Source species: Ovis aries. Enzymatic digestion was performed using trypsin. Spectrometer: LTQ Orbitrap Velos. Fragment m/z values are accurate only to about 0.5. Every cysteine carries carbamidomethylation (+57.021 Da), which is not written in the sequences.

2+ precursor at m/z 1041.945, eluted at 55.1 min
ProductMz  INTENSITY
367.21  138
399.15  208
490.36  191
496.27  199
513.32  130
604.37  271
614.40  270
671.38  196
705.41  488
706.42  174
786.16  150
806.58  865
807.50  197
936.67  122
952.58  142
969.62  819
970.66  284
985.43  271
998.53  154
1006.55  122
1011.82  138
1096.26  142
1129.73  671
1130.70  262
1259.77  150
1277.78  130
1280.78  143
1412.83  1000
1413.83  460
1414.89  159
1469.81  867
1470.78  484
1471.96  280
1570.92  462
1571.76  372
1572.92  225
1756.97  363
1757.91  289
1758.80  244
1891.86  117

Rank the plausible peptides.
{"NPDGETGPWCYTTNSEVR": 0.99}

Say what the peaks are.
b4-NH3 367.21 | y4 490.36 | b5-NH3 496.27 | b5 513.32 | y5 604.37 | b6 614.40 | b7 671.38 | y6 705.41 | y6 M+1 706.42 | y13 2+ 786.16 | y7 806.58 | y7 M+1 807.50 | y16 2+ or b9-H2O 936.67 | y8-NH3 952.58 | y8 969.62 | y8 M+1 970.66 | y9 1129.73 | y9 M+1 1130.70 | b11-H2O 1259.77 | b11 1277.78 | y11 1412.83 | y11 M+1 1413.83 | y12 1469.81 | y12 M+1 1470.78 | y13 1570.92 | y13 M+1 1571.76 | y15 1756.97 | y15 M+1 1757.91 | b17-NH3 1891.86

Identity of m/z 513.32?
The peak at m/z 513.32 comes from b5, that is, the first 5 residues (NPDGE), charge 1+.